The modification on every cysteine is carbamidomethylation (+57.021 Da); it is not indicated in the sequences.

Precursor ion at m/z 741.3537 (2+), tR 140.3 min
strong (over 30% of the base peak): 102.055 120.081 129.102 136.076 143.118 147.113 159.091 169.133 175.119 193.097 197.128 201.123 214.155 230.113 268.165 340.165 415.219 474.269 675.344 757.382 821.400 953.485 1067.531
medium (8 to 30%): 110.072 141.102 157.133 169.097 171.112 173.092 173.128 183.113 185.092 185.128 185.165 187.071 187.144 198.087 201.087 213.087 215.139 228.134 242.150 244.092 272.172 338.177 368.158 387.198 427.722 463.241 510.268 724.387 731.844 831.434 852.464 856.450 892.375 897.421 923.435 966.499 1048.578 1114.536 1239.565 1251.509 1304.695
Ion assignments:
- y1, 175.12
- y4, 510.27
- y7, 852.46
- y8, 966.50
- b2, 201.09
- a1, 102.06
- a2, 173.09
- immonium Y, 136.08
- immonium W, 159.09
Proposed sequence: EAEWNQTLATYR, probable
PTMs: none; Chemical formula: C65H96N18O22; Calculated monoisotopic mass: 1480.6947 Da; Precursor error: -1.2 ppm; Backbone bonds with an ion: 5 of 11; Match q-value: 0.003; Specificity: one end was not made by the enzyme

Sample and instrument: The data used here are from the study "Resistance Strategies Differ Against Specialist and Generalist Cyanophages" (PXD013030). Experimental condition: organism: Synechococcus; treatment: cyanophage infection. Digest: trypsin. MS instrument: Q Exactive | fragmentation: HCD.